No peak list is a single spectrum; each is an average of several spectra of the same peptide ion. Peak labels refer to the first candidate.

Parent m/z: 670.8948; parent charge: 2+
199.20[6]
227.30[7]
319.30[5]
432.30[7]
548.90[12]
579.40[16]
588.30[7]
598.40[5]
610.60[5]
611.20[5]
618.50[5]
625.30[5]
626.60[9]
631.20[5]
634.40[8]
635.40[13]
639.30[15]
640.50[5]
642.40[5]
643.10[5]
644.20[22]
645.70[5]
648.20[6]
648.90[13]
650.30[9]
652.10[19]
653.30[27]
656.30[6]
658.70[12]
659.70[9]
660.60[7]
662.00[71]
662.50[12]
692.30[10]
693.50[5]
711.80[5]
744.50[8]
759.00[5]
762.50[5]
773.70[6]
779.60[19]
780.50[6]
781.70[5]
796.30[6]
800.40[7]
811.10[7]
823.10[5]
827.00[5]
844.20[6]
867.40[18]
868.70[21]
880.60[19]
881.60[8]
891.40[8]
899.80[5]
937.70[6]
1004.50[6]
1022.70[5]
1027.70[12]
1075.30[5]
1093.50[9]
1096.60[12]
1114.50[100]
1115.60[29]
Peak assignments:
- 199.20: a2+
- 227.30: b2+
- 319.30: y3+
- 432.30: y4+
- 548.90: y10-H2O++
- 579.40: y5+
- 631.20: b6-H2O+
- 662.00: precursor-H2O++
- 692.30: y6+
- 744.50: b7-H2O+
- 779.60: y7+
- 780.50: y7+ isotope
- 880.60: y8+
- 881.60: y8+ isotope
- 891.40: b8-H2O+
- 1004.50: b9-H2O+
- 1022.70: b9+
- 1027.70: y9+
- 1093.50: b10+
- 1096.60: y10-H2O+
- 1114.50: y10+
- 1115.60: y10+ isotope
Candidate sequences:
#1 IISFTSLFLATK, probability 0.99
Molecular formula: C65H105N13O17
Species: Schizosaccharomyces pombe
Order not fixed by the main ion series: T11-K12

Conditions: Derived from Schizosaccharomyces pombe. Fragment ions were generated by CID. Fragments were measured at unit resolution, so match them within 0.5 m/z.